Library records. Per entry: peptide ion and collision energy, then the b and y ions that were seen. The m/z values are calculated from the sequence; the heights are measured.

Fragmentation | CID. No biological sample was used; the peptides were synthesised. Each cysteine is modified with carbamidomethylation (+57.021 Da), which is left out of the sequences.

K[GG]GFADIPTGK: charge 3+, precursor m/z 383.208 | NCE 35
201.62	53	y4^2+
204.13	1	y2
258.16	3	y5^2+
259.64	3	b4^2+
300.17	1	b2
305.18	7	y3
315.68	5	y6^2+
317.15	5	b5^2+
351.20	8	y7^2+
373.70	72	b6^2+
402.23	100	y4
422.22	3	b7^2+
447.24	3	b3
472.75	1	b8^2+
515.32	3	y5
518.27	3	b4
630.35	3	y6
633.30	27	b5
746.38	19	b6

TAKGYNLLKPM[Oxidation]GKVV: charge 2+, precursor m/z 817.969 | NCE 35
358.21	2	b4
431.25	5	b8^2+
521.27	7	b5
635.31	7	b6
646.36	56	y6
667.88	7	y12^2+
709.89	68	b13^2+
731.93	24	y13^2+
748.40	17	b7
759.43	100	b14^2+
767.44	2	y14^2+
774.45	27	y7
861.48	24	b8
887.54	12	y8
989.58	54	b9
1000.62	7	y9
1114.67	10	y10
1233.67	2	b11
1277.73	5	y11
1334.75	12	y12

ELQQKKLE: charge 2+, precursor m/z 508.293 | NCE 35
243.13	1	b2
261.14	4	y2
378.22	3	b6^2+
387.23	2	y6^2+
389.24	3	y3
434.77	8	b7^2+
443.77	15	y7^2+
499.25	100	b4
517.33	3	y4
627.35	2	b5
645.39	3	y5
755.44	3	b6
773.45	1	y6
868.53	1	b7